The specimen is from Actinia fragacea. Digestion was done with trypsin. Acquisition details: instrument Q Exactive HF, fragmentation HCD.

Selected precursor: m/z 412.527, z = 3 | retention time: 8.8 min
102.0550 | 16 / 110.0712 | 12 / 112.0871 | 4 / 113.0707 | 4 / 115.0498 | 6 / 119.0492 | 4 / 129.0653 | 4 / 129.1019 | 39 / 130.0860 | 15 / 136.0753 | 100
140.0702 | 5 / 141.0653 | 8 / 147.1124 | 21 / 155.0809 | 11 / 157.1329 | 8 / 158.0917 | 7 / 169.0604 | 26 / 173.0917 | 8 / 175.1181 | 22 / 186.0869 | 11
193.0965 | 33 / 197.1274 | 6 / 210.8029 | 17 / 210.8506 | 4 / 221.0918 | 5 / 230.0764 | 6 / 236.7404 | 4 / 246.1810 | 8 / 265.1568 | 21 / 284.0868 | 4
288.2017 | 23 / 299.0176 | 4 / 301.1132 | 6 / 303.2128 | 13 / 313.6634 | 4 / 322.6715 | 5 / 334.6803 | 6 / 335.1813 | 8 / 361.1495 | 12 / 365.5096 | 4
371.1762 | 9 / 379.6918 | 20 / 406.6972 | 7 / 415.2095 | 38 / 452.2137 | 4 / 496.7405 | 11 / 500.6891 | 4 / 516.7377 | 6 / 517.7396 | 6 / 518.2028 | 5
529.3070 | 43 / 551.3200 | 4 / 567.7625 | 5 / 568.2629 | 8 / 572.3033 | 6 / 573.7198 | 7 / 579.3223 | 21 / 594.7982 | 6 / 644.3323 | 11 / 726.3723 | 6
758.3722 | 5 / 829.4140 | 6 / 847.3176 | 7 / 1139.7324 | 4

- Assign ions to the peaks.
  a1 (102.0550) | immonium R-17 (112.0871) | internal-GG (115.0498) | immonium Y (136.0753) | y1-17 (158.0917) | b2-18 (169.0604) | y1 (175.1181) | internal-AN (186.0869) | internal-GY-28 (193.0965) | internal-GY (221.0918) | internal-ND (230.0764) | y4^2+ (265.1568) | internal-AND (301.1132) | y2 (303.2128) | y5-18^2+ (313.6634) | y5^2+ (322.6715) | y6-17^2+ (371.1762) | y6^2+ (379.6918) | y7-17^2+ (406.6972) | y7^2+ (415.2095) | y8^2+ (496.7405) | y9-17^2+ (516.7377) | y4 (529.3070) | y5 (644.3323) | y6 (758.3722) | y7 (829.4140)

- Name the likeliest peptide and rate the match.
  EGGYANDPEKR
Estimated probability: 99%

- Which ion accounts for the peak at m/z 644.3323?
  m/z 644.3323: y5, the last 5 residues (DPEKR), charge 1+.